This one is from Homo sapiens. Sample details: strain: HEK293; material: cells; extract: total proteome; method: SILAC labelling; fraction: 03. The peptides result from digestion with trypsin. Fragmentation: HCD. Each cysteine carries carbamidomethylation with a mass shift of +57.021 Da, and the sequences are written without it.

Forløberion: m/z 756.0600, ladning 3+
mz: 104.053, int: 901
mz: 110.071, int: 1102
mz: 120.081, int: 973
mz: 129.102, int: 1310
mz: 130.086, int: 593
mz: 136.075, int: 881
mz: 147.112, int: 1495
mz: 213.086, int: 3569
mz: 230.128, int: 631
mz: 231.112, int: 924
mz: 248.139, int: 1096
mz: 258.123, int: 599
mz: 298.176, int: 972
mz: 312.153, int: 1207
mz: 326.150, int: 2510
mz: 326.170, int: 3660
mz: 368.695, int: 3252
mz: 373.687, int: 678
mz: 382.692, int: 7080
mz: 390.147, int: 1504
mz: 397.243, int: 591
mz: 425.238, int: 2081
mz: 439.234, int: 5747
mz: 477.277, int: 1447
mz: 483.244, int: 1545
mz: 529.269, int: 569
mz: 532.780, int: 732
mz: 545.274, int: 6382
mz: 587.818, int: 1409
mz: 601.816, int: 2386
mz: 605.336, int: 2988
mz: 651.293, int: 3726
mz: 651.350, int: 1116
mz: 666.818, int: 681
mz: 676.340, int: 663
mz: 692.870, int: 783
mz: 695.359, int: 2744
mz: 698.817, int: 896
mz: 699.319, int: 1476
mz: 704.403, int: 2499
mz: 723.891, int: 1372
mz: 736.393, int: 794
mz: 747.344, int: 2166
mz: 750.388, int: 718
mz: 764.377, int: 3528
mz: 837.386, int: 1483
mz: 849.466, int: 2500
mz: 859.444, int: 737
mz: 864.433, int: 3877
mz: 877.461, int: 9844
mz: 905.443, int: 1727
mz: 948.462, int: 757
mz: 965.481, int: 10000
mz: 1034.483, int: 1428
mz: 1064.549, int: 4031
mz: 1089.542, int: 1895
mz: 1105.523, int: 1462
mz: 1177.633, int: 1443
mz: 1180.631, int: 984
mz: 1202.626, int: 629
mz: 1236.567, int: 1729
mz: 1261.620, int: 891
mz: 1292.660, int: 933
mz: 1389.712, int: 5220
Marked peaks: 147.112 y1, 477.277 y4, 605.336 y5, 704.403 y6, 864.433 y7, 965.481 y8, 483.244 y8++, 1064.549 y9, 532.780 y9++, 1177.633 y10, 1292.660 y11, 1389.712 y12, 695.359 y12++, 651.293 b5, 326.150 b5++, 764.377 b6, 382.692 b6++, 877.461 b7, 439.234 b7++, 1089.542 b9, 545.274 b9++, 1202.626 b10, 601.816 b10++, 651.350 b11++, 129.102 y1-H2O, 130.086 y1-NH3, 948.462 y8-NH3, 747.344 b6-NH3, 373.687 b6-H2O++, 859.444 b7-H2O, 692.870 b12-H2O++, 849.466 a7, 750.388 prec-NH3+++, 213.086 PD internal, 326.170 LPD internal, 425.238 PDIV internal, 110.071 immonium H
Sequence: ENRNHLLPDIVTCVQSSRK
Conf.: secure
Formula: C94H160N32O31S | Theoretical neutral mass: 2265.1648 Da | Bonds covered: 12 of 18 | Source protein: Cancer-related nucleoside-triphosphatase (NTPCR, Q9BSD7) | Protein positions: 172-190 | Measured neutral mass: 2265.158 Da | Residues whose order the peaks leave open: E1-H5, S16-R18